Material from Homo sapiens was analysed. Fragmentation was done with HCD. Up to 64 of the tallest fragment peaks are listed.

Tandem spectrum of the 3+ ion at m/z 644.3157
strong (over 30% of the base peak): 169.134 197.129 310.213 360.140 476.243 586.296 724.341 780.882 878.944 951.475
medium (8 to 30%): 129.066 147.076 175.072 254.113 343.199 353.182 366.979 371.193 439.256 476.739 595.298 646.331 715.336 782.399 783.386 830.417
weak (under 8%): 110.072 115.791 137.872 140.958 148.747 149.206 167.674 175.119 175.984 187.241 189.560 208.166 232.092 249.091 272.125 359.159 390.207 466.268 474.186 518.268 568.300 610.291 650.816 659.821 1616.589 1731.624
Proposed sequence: SSPVLEETHPAHQQGASR
Certainty: 99%
Lower-ranked matches: none
Modifications: none | Chemical formula: C80H127N27O29 | Monoisotopic mass: 1929.9293 Da | Error: -2.1 ppm | Intensity explained: 90% | Cleavages seen: 12 of 17 | From protein: Lysosomal alpha-glucosidase (GAA, P10253) | Residues: 45-62 | Protein's organism: Homo sapiens | Precursor neutral mass: 1929.925 Da | Residues the ladder does not order: T8-H9, P10-A11, G15-S17
Assigned peaks: 110.07 immonium H, 129.07 internal GA, 147.08 a2, 169.13 internal PV-28, 175.07 b2, 175.12 y1, 197.13 internal PV, 254.11 b3-18, 272.13 b3, 310.21 internal PVL, 343.20 a4, 353.18 b4-18, 360.14 internal EET, 371.19 b4, 390.21 y4, 439.26 internal PVLE, 466.27 b5-18, 476.24 y9^2+, 518.27 y5, 568.30 internal PVLEE, 586.30 y11-18^2+, 595.30 y11^2+, 646.33 y6, 650.82 y12-18^2+, 659.82 y12^2+, 715.34 y13-18^2+, 724.34 y13^2+, 780.88 y14^2+, 783.39 y7, 830.42 y15^2+, 878.94 y16^2+, 951.48 y9